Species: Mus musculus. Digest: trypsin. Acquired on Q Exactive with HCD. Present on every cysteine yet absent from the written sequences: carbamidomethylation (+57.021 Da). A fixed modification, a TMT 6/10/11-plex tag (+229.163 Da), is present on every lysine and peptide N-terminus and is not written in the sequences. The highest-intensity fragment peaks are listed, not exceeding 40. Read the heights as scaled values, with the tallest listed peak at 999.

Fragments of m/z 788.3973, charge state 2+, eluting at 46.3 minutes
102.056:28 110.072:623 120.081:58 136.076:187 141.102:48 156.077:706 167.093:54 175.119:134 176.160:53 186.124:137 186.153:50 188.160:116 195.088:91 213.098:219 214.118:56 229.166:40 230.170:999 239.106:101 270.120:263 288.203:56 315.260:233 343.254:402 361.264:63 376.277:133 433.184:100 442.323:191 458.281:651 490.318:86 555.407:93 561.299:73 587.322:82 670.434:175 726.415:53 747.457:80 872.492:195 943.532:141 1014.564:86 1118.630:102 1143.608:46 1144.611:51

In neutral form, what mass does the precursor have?
In daltons, 1574.780, from (m/z − 1.00728) × 2.

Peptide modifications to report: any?
No, none.

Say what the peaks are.
y1 +H at 156.08, y2 +G at 213.10, y3 +G at 270.12, y4 +Y at 433.18, b1 +I at 343.25, b2 +V at 442.32, b3 +L at 555.41, b4 +D at 670.43, b6 +SD at 872.49, b7 +A at 943.53, b8 +A at 1014.56, b9 +E at 1143.61, y2-H2O at 195.09, a1 at 315.26, E immonium at 102.06, H immonium at 110.07, Y immonium at 136.08, intact tag at 230.17, b9 M+1 at 1144.61

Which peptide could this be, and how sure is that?
1) IVLDSDAAEYGGH	firm, 99%

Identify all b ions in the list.
b1, b2, b3, b4, b6, b7, b8 and b9.

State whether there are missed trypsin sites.
There are none.

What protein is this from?
1,4-alpha-glucan-branching enzyme (Gbe1, Q9D6Y9), residues 648 to 660.